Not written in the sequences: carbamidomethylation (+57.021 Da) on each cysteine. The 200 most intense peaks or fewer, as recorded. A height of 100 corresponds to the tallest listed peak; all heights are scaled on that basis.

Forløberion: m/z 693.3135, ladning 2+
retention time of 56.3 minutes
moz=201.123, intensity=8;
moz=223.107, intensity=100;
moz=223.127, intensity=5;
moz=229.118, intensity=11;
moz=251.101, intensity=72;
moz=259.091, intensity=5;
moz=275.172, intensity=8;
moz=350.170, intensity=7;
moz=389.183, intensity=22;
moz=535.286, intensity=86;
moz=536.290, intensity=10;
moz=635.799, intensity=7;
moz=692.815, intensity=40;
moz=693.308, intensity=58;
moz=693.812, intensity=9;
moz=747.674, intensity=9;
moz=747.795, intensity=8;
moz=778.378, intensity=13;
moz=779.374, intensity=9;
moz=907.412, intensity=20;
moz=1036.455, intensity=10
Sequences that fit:
  SYVEEAGDPYQK 0.99
Calculated monoisotopic mass: 1384.6147 Da
Error: -1.6 ppm
Matched intensity: 85%
Interpreted peaks: y2 at 275.172 | y4 at 535.286 | y7 at 778.378 | y8 at 907.412 | y9 at 1036.455 | b2 at 251.101 | b3 at 350.170 | a2 at 223.107 | p^2 at 693.308 | int VE-CO at 201.123 | int VE at 229.118 | int EE at 259.091 | int PYQ at 389.183 | y4+i at 536.290 | p^2+i at 693.812

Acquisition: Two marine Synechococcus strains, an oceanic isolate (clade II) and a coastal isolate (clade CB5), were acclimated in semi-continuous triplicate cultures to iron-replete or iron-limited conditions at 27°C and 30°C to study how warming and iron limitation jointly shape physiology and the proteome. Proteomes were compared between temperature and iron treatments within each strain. Protein digestion was performed with trypsin. Data were collected on Q Exactive.